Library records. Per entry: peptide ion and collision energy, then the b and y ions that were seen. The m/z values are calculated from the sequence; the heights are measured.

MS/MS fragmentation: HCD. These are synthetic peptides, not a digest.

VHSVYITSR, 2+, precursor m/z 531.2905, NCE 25
175.119   1 "y1+"
237.135   69 "b2+"
324.167   10 "b3+"
363.199   2 "y3+"
423.235   3 "b4+"
476.283   4 "y4+"
481.756   55 "y8++"
586.298   2 "b5+"
639.346   14 "y5+"
699.382   1 "b6+"
738.414   14 "y6+"
825.446   100 "y7+"

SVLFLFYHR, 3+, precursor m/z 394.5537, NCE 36
175.119   79 "y1+"
187.108   28 "b2+"
238.124   3 "y3++"
300.192   4 "b3+"
311.658   4 "y4++"
312.178   28 "y2+"
475.241   54 "y3+"
622.310   100 "y4+"
735.394   76 "y5+"
882.462   24 "y6+"

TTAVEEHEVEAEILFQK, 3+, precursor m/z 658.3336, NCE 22
147.113   2 "y1+"
203.103   23 "b2+"
274.140   3 "b3+"
275.171   2 "y2+"
373.208   2 "b4+"
422.240   7 "y3+"
424.747   2 "y7++"
449.201   3 "b8++"
498.735   4 "b9++"
535.324   7 "y4+"
563.257   7 "b10++"
598.775   4 "b11++"
648.408   6 "y5+"
663.296   8 "b12++"
671.854   1 "y11++"
719.838   4 "b13++"
736.375   4 "y12++"
776.380   4 "b14++"
777.451   6 "y6+"
800.896   18 "y13++"
848.488   6 "y7+"
850.430   26 "y14++"
885.949   100 "y15++"
897.395   2 "b8+"
936.473   8 "y16++"
977.530   6 "y8+"
996.463   2 "b9+"
1076.599   2 "y9+"
1125.506   1 "b10+"
1325.586   3 "b12+"

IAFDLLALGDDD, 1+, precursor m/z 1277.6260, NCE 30
185.128   26 "b2+"
249.072   8 "y2+"
332.197   7 "b3+"
421.120   8 "y4+"
447.224   100 "b4+"
534.204   22 "y5+"
560.308   100 "b5+"
605.241   16 "y6+"
673.392   36 "b6+"
718.325   9 "y7+"
744.429   47 "b7+"

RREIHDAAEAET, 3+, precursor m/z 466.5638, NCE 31
120.066   40 "y1+"
249.108   1 "y2+"
313.210   2 "b2+"
346.701   2 "b5++"
404.215   36 "b6++"
439.733   8 "b7++"
475.252   15 "b8++"
539.773   100 "b9++"
575.292   73 "b10++"
639.813   81 "b11++"

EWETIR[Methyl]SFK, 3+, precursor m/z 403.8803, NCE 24
147.113   6 "y1+"
276.169   7 "y4++"
332.711   14 "y5++"
381.213   2 "y3+"
383.235   88 "y6++"
447.756   100 "y7++"
540.795   8 "y8++"
551.330   3 "y4+"
664.414   3 "y5+"
765.462   1 "y6+"